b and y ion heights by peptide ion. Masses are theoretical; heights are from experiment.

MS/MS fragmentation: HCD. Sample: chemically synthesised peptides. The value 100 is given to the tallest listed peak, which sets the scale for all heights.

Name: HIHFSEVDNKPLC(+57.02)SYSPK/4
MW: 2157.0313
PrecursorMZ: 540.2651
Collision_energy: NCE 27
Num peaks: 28
147.113 11 y1
244.166 21 y2
251.150 5 b2
268.142 16 b4++
311.658 42 b5++
376.180 53 b6++
388.209 37 b3
425.714 100 b7++
435.551 5 b11+++
469.903 11 y12+++
476.234 37 y8++
483.227 37 b8++
535.278 16 b4
581.293 16 y5
590.950 11 y15+++
597.303 32 y10++
604.296 11 b10++
622.310 5 b5
654.816 74 y11++
674.331 5 y17+++
704.350 63 y12++
741.324 16 y6
751.352 26 b6
768.872 42 y13++
812.388 37 y14++
832.896 5 b14++
850.421 11 b7
951.460 58 y8

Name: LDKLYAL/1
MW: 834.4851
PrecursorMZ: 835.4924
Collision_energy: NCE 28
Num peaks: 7
203.139 6 y2
357.213 100 b3
366.202 9 y3
470.297 66 b4
479.286 9 y4
633.361 28 b5
704.398 19 b6

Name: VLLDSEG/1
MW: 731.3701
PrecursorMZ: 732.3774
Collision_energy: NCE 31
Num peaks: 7
205.082 7 y2
213.160 100 b2
292.114 15 y3
326.244 8 b3
407.141 10 y4
441.271 14 b4
520.225 10 y5

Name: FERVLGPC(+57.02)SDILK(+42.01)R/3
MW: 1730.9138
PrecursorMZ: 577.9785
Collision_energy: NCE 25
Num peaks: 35
175.119 11 y1
229.658 5 y3++
277.118 6 b2
286.200 8 y4++
323.190 2 b5++
345.224 22 y2
351.700 4 b6++
387.229 7 y6++
400.227 16 b7++
433.219 6 b3
458.309 79 y3
480.242 28 b8++
515.771 65 y8++
523.758 11 b9++
532.288 13 b4
544.282 46 y9++
571.393 43 y4
581.271 43 b10++
600.824 7 y10++
637.814 12 b11++
645.372 66 b5
686.420 51 y5
694.356 3 b12++
702.393 83 b6
728.409 26 y12++
773.452 100 y6
779.408 3 b13++
792.930 13 y13++
933.482 28 y7
959.477 13 b8
1030.535 3 y8
1046.509 4 b9
1087.556 4 y9
1161.536 26 b10
1274.620 4 b11

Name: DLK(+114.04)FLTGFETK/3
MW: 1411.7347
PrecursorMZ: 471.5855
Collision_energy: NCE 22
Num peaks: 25
147.113 2 y1
229.118 17 b2
236.132 2 b3++
248.160 11 y2
262.639 2 y4++
291.150 4 y5++
309.666 2 b4++
341.674 26 y6++
366.208 9 b5++
377.203 7 y3
398.216 3 y7++
416.732 8 b6++
471.256 100 b3
471.750 6 y8++
524.271 12 y4
581.293 67 y5
583.298 3 b9++
592.819 51 y9++
618.325 28 b4
682.341 98 y6
731.409 19 b5
795.425 11 y7
832.456 1 b6
889.478 1 b7
942.493 4 y8

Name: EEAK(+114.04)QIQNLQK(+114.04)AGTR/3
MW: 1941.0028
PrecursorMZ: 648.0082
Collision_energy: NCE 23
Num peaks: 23
175.119 13 y1
259.092 25 b2
276.167 12 y2
333.188 48 y3
404.225 69 y4
444.257 37 y7++
501.278 45 y8++
528.259 19 b8++
565.307 47 y9++
572.267 24 b4
584.801 26 b9++
621.849 50 y10++
646.363 85 y5
685.879 75 y11++
769.900 32 b11++
774.422 100 y6
806.948 45 y12++
813.410 28 b6
842.466 90 y13++
887.506 32 y7
941.469 18 b7
1001.549 44 y8
1129.607 17 y9

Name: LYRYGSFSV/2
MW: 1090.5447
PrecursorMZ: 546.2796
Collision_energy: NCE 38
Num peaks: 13
118.086 71 y1
205.118 100 y2
277.155 11 b2
352.187 2 y3
370.690 2 b6++
433.256 32 b3
596.319 5 b4
653.341 20 b5
740.373 78 b6
815.405 26 y7
887.441 46 b7
974.473 19 b8
978.468 27 y8

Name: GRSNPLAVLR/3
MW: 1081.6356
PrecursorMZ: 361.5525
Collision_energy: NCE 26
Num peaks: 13
175.119 9 y1
256.632 16 b5++
288.203 7 y2
313.174 2 b6++
334.726 2 y6++
348.693 1 b7++
387.271 17 y3
415.205 93 b4
458.309 100 y4
512.258 1 b5
571.393 5 y5
625.342 2 b6
696.379 2 b7

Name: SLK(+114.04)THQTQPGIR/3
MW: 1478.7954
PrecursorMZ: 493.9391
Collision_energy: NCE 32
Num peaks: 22
175.119 9 y1
201.123 16 b2
221.642 9 y4++
345.224 7 y3
405.217 2 b6++
442.277 100 y4
455.741 2 b7++
468.754 22 y8++
519.278 20 y9++
519.770 10 b8++
544.309 1 b4
570.336 14 y5
640.347 75 y10++
671.383 30 y6
681.368 4 b5
696.889 5 y11++
799.442 27 y7
809.426 2 b6
910.474 2 b7
936.501 10 y8
1037.549 4 y9
1038.533 4 b8

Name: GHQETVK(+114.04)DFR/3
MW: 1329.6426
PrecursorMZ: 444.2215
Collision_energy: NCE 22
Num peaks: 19
175.119 6 y1
195.088 29 b2
277.122 13 b5++
322.187 81 y2
323.146 8 b3
326.656 5 b6++
340.180 73 y4++
389.714 17 y5++
437.214 83 y3
440.238 8 y6++
447.725 24 b7++
452.189 22 b4
505.239 27 b8++
553.237 52 b5
568.788 11 y8++
637.318 8 y9++
652.305 44 b6
679.352 100 y4
778.421 10 y5

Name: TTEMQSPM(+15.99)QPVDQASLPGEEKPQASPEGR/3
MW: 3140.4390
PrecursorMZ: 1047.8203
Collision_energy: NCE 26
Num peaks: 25
203.103 8 b2
232.140 9 y2
332.145 17 b3
458.236 11 y4
463.186 4 b4
545.268 7 y5
591.244 8 b5
678.276 5 b6
691.339 67 y13++
747.881 14 y14++
791.397 11 y15++
826.916 5 y16++
841.416 34 y8
890.945 9 y17++
922.365 4 b8
948.458 18 y18++
969.511 5 y9
1046.519 100 y20++
1110.548 12 y21++
1184.066 6 y22++
1232.592 46 y23++
1246.544 5 b11
1276.108 28 y24++
1340.138 4 y25++
1381.671 48 y13

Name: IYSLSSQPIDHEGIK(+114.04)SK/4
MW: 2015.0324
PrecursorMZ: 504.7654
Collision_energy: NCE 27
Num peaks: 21
147.113 2 y1
234.145 3 y2
277.155 4 b2
364.187 5 b3
413.223 14 y10+++
456.749 3 y7++
476.283 4 y3
477.271 3 b4
514.262 7 y8++
564.303 3 b5
570.804 6 y9++
619.330 100 y10++
646.388 5 y5
651.335 2 b6
726.876 2 y12++
770.392 7 y13++
770.886 6 b14++
775.431 3 y6
826.934 2 y14++
912.490 3 y7
1027.517 3 y8